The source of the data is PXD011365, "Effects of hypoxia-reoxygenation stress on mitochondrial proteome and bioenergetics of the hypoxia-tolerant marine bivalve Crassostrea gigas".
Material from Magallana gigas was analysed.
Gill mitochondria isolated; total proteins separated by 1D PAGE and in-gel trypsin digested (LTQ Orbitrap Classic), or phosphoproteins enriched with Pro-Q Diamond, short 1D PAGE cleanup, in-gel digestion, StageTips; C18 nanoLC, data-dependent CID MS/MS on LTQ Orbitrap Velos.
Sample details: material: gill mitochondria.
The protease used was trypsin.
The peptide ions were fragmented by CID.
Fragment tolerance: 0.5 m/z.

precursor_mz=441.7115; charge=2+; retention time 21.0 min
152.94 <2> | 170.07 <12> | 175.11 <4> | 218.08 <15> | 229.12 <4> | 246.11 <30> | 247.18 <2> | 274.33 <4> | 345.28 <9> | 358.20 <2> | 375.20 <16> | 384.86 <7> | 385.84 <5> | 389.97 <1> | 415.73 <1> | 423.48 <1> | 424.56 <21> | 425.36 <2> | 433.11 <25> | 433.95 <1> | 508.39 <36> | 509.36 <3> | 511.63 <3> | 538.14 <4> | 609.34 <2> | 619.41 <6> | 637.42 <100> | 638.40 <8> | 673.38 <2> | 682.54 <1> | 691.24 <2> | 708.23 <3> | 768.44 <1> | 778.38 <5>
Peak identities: y1+ at 175.11, y2+ at 274.33, y3+ at 345.28, y4+ at 508.39, y5+ at 637.42, y6++ at 384.86, b2+ at 246.11, b3+ at 375.20, b4+ at 538.14, b5+ at 609.34, b6+ at 708.23, y5-H2O+ at 619.41, b2-NH3+ at 229.12, b3-NH3+ at 358.20, a2+ at 218.08, y4+ iso1 at 509.36, y5+ iso1 at 638.40
Proposed peptides: {"NMEYAVR": "99%"}
Mods: none; Molecular formula: C37H59N11O12S; Precursor mass error: +2.2 ppm; Backbone bonds with an ion: 6 of 6; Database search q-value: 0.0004; Neutral mass: 881.408 Da